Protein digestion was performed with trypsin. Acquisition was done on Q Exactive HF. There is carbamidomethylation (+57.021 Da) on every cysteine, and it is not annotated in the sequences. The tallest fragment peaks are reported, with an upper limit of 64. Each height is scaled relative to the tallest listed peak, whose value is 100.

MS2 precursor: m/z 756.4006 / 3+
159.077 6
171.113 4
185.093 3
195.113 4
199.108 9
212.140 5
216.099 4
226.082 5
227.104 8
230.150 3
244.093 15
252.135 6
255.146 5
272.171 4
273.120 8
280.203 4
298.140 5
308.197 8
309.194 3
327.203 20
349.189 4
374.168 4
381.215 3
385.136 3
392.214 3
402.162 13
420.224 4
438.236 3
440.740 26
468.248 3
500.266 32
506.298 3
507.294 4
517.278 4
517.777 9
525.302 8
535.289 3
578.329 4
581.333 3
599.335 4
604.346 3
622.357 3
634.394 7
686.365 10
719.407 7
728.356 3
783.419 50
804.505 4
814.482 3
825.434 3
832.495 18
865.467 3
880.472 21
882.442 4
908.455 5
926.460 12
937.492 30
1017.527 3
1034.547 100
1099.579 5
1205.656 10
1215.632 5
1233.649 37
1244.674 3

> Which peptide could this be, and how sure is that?
SANEPTKPTPPIPGPPSVPMPR
Chance of being right: 99%
Runners-up: n/a

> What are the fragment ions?
1034.547,y10
783.419,y7
1233.649,b12
500.266,y4
937.492,y9
440.740,y8^2+
880.472,y8
327.203,int PTK
244.093,int NE
402.162,b4
926.460,b9
686.365,y6
1205.656,a12
517.777,y10^2+
199.108,int PT
308.197,int PPI
525.302,int PTKPT
227.104,int EP
273.120,b3
159.077,b2
252.135,int PGP
226.082,int NE-H2O
1215.632,b12-H2O
908.455,b9-H2O
255.146,y2-NH3
212.140,int TK-H2O
599.335,y5
272.171,y2
171.113,int PT-CO
195.113,int PP
216.099,int NE-CO
374.168,a4
349.189,int PGPP
535.289,int PGPPSV
506.298,int PTPPI
385.136,b4-NH3
622.357,int PTKPTP
309.194,int PTK-H2O
728.356,b7
185.093,int PS
1244.674,y12
230.150,int TK
1017.527,y10-NH3
381.215,int PPSV
392.214,y7^2+

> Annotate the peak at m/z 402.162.
The signal at m/z 402.162 is annotated b4: the first 4 residues (SANE), charge 1+.

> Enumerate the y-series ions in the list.
y2, y4, y5, y6, y7, y8, y9, y10 and y12.